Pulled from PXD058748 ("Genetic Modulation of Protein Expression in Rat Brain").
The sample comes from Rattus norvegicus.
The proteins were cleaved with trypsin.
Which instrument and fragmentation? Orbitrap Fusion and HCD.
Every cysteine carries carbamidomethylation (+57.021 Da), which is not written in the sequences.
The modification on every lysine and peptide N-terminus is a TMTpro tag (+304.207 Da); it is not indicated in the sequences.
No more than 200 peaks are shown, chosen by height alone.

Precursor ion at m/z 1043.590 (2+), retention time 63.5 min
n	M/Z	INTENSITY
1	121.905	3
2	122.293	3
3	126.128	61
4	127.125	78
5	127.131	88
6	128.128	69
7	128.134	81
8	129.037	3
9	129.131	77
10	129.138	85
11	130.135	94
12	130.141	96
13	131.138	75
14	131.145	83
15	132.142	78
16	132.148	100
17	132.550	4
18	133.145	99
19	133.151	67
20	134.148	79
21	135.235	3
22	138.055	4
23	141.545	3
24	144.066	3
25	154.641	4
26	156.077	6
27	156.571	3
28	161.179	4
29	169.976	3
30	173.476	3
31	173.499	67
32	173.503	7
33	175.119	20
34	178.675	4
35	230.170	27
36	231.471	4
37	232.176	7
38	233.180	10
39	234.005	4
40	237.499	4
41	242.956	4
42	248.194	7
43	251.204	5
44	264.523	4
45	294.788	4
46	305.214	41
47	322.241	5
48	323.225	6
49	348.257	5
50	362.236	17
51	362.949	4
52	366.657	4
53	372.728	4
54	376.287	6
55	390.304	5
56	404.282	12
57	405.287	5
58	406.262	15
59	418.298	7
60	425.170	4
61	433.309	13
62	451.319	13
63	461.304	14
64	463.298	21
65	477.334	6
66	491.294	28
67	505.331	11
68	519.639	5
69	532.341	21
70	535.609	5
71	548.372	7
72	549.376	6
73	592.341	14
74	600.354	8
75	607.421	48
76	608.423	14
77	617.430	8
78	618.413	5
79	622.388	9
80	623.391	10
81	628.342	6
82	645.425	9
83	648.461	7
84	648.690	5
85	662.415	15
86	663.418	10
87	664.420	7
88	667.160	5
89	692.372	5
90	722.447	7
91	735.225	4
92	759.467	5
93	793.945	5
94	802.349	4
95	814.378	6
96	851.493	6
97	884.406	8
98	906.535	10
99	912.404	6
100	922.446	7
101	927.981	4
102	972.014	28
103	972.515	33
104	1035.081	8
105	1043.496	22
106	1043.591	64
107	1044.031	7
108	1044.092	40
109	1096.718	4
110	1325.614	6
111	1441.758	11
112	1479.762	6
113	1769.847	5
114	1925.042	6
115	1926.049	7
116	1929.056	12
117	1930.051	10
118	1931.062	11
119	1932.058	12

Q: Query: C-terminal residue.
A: R (arginine).

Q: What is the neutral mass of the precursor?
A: Neutral mass: 2085.165 Da; formula: (m/z − 1.00728) × 2.

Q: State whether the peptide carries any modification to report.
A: No, there is none to report.

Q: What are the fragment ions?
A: reporter 126.128; reporter 127.125; reporter 127.131; reporter 128.128; reporter 128.134; reporter 129.131; reporter 129.138; reporter 130.135; reporter 130.141; reporter 131.138; reporter 131.145; reporter 132.142; reporter 132.148; reporter 133.145; reporter 133.151; reporter 134.148; y1 175.119; whole tag 305.214; b1 362.236; a2 433.309; b2 461.304; b3 532.341; y2 607.421; y2 iso1 608.423; a4 617.430; b4 645.425; y3 722.447; b5 759.467; y4 851.493; b6 906.535; prec-NH3++ 1035.081; prec++ 1043.591; prec++ iso1 1044.092; y9 1441.758; b11 1479.762

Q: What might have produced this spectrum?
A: GVAINFVTEEDKR
Confidence in the match: high, 99%

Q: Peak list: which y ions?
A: y1, y2, y3, y4 and y9.